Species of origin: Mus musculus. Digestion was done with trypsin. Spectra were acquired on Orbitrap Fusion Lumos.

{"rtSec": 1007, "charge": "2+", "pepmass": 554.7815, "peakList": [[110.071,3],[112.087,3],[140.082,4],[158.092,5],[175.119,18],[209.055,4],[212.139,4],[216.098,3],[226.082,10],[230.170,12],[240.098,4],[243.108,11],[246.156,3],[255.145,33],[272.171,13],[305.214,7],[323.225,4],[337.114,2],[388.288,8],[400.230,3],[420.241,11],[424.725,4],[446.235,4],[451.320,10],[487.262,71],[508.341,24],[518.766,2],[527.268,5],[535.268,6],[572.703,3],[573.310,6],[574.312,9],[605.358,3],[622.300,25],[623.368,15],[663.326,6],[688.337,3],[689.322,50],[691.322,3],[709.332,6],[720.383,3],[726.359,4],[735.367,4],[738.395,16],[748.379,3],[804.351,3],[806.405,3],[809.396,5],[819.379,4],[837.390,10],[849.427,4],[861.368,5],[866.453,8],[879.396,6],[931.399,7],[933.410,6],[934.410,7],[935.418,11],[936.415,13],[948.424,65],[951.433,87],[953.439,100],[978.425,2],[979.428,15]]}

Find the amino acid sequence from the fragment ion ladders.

From precursor m/z 554.7815 and charge 2+, the neutral mass comes to 1107.548 Da.

From the C-terminus, the y series, with water plus one proton (19.018) as its origin:
y1 175.119: +156.101 = R
y2 272.171: +97.052 = P
y3 400.230: +128.059 = Q
y4 487.262: +87.032 = S
y6 689.322: +202.060 = a gap (could be A + M, or D + S, in either order)
Remaining mass between the last y ion and MH+: 419.23 = D with the terminal +304.21

b series read N-terminus first; origin at a proton (1.007):
b1 420.241: +419.234 = D with the terminal +304.21
b3 622.300: +202.059 = a gap (could be A + M, or D + S, in either order)
b4 709.332: +87.032 = S
b5 837.390: +128.058 = Q
Between the last b ion and the whole peptide (MH+ - H2O): 253.16 = a gap (could be P + R, in either order)

These singly charged ions give only part of the sequence: (tmtpro)-D<gap 202.059>SQPR.

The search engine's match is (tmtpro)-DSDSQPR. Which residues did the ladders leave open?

202.059 Da is SD, whose residues add up to 202.059.
The whole peptide comes to 1107.548 Da, against 1107.548 measured.

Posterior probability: 99%
Annotated peaks: 112.087: immonium R-NH3; 158.092: y1-NH3; 175.119: y1; 255.145: y2-NH3; 272.171: y2; 305.214: tag ion; 400.230: y3; 420.241: b1; 487.262: y4; 622.300: b3; 689.322: y6; 691.322: b4-H2O; 709.332: b4; 809.396: a5; 819.379: b5-H2O; 837.390: b5